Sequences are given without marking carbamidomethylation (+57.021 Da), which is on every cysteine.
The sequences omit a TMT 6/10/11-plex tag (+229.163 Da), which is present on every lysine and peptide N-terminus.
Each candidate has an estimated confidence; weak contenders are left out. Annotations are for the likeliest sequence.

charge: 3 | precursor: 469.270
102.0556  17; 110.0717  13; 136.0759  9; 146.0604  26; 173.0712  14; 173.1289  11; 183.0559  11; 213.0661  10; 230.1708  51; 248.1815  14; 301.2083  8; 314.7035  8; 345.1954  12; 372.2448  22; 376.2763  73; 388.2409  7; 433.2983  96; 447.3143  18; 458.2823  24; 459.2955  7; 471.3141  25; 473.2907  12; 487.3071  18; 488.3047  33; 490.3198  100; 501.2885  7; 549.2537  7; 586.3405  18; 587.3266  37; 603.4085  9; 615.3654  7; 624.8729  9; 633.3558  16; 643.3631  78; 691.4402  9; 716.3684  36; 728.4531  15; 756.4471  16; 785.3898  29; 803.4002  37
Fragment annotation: 376.2763 = y1; 490.3198 = y2; 603.4085 = y3; 345.1954 = b1; 458.2823 = b2; 587.3266 = b3; 716.3684 = b4; 803.4002 = b5; 473.2907 = y2-NH3; 785.3898 = b5-H2O; 102.0556 = E immonium; 230.1708 = intact tag
Best candidate: DLEESINK
Confidence: very strong, 99%
Formula: C55[13C]8H106N12[15N]2O21 | Matched intensity: 45% | Bonds covered: 7 of 7 | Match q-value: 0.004 | Protein: Cytoplasmic linker associated protein 1 (Clasp1, F1LNQ9) | Organism: Rattus norvegicus | Neutral mass: 1404.788 Da | Order taken from the database: none

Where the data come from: Sample: Rattus norvegicus. Experimental condition: material: adenohypophysis; multiplexed conditions: negative control and GnRH (gonadorelin) treated. Digestion protease: trypsin. Instrument: Q Exactive HF; fragmentation: HCD.